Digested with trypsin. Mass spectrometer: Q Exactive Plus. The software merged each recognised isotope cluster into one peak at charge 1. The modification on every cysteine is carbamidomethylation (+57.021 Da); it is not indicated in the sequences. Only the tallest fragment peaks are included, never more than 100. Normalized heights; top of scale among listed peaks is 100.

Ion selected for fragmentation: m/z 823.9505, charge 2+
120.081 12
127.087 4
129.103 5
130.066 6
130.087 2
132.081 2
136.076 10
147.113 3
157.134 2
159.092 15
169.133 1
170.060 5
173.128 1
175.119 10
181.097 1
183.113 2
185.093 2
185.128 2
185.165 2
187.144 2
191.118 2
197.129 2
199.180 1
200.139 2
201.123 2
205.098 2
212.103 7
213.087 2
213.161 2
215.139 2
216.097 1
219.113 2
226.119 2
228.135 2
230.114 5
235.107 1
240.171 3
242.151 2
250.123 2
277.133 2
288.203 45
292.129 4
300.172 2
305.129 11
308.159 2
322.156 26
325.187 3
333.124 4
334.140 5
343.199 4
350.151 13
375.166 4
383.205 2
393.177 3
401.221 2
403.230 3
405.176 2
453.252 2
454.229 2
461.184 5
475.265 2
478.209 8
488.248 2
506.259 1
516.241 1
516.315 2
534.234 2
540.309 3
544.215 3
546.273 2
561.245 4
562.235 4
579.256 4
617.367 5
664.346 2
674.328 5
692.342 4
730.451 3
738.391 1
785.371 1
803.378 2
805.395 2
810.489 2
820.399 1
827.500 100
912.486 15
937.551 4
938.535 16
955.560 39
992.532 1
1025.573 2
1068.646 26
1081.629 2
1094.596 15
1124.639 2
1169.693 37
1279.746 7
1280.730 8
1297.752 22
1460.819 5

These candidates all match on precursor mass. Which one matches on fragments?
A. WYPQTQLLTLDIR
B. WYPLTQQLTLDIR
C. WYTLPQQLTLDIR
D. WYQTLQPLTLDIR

D
b and y ions matched: 9 for A, 9 for B, 9 for C and 17 for D.

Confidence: very high
Peak labels:
827.500,y7
288.203,y2
955.560,y8
1169.693,y10
322.156,a2
1068.646,y9
1297.752,y11
938.535,y8-NH3
159.092,W immonium
350.151,b2
175.119,y1
136.076,Y immonium
478.209,b3
1280.730,y11-NH3
212.103,QT-H2O internal
1279.746,y11-H2O
674.328,b5-H2O
230.114,QT internal
617.367,y5
1460.819,y12
461.184,b3-NH3
375.166,YQT-H2O internal
292.129,YQ internal
561.245,b4-H2O
937.551,y8-H2O
562.235,b4-NH3
343.199,QTL internal
579.256,b4
692.342,b5
730.451,y6
325.187,QTL-H2O internal
403.230,y3
393.177,YQT internal
197.129,TL-H2O internal
242.151,LQ internal
664.346,a5
215.139,TL internal
516.315,y4
187.144,TL-CO internal
803.378,b6-NH3
226.119,QP internal
820.399,b6
506.259,YQTL internal